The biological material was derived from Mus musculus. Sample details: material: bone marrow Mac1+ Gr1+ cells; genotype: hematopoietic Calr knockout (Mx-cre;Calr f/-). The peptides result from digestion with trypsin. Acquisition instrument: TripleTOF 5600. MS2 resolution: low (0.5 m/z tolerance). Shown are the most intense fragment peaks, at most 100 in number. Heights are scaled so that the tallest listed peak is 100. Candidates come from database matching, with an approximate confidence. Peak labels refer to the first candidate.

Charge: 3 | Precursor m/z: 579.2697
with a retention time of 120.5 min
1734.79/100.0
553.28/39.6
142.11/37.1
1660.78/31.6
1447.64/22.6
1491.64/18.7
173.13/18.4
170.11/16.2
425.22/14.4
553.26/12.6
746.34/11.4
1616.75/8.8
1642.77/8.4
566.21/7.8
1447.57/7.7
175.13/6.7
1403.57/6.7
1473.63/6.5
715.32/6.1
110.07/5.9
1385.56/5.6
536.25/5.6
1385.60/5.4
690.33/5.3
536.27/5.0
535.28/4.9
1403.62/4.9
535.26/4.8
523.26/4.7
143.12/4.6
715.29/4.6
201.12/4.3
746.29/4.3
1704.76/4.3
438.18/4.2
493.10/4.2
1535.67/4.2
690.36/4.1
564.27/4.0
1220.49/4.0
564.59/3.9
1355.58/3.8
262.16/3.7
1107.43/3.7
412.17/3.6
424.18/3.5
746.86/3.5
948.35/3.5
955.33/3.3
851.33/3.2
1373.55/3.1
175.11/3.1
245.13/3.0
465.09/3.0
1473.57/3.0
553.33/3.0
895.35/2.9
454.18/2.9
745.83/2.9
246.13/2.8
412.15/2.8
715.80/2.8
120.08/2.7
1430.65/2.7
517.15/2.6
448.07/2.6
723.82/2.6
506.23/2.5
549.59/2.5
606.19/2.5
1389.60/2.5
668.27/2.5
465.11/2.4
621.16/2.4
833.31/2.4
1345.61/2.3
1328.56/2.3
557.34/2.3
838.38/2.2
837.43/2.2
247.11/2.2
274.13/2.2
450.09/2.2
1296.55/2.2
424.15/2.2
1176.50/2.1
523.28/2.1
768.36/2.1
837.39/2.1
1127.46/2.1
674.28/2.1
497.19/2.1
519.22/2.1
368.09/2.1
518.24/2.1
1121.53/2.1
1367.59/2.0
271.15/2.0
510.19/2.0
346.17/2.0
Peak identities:
175.13: y1
262.16: b3
271.15: y3-H2O
346.17: y4
535.28: y13++
838.38: b11
955.33: y11
1447.64: b18
First choice: FGGGSGFGGGGFGGGSFGGGR
Confidence: 90%
Could also be: none
Mods: none; Precursor error: +21.5 ppm; Protein match: Keratin, type II cytoskeletal 2 epidermal (Krt2, Q3TTY5); Protein positions: 132-152; Neutral mass: 1734.787 Da; Stretches of unproven order: F1-G3, G4-G8, F12-F17